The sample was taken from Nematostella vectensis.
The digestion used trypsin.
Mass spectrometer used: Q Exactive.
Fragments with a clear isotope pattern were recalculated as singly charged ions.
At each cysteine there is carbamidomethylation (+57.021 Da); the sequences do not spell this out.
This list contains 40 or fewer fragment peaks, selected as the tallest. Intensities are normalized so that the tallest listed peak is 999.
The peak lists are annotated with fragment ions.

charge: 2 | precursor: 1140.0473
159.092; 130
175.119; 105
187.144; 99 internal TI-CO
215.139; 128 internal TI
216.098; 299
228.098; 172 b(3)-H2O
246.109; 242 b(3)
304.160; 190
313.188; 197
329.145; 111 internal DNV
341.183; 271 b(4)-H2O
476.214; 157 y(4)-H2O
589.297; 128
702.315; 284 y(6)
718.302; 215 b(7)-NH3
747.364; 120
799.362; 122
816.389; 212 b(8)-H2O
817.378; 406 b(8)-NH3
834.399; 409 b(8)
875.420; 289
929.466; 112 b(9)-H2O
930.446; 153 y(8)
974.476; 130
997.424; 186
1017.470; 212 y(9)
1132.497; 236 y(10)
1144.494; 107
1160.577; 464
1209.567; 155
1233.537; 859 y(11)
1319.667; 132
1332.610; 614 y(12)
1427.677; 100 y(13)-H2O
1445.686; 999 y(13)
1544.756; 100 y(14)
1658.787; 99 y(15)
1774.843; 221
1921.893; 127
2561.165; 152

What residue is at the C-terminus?
A (alanine).

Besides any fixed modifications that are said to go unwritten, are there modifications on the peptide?
No modification to report.

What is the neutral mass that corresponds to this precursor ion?
That works out to 2278.080 Da: (m/z − 1.00728) × 2.

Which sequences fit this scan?
SGTIFDNVLVTDSVEHAEQFA, 99%

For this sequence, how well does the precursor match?
Calculated m/z: 1140.0450; error: +2.1 ppm.

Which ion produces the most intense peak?
m/z 1445.686 represents y(13), namely the last 13 residues (LVTDSVEHAEQFA), charge 1+.

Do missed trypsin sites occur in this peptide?
Zero missed sites.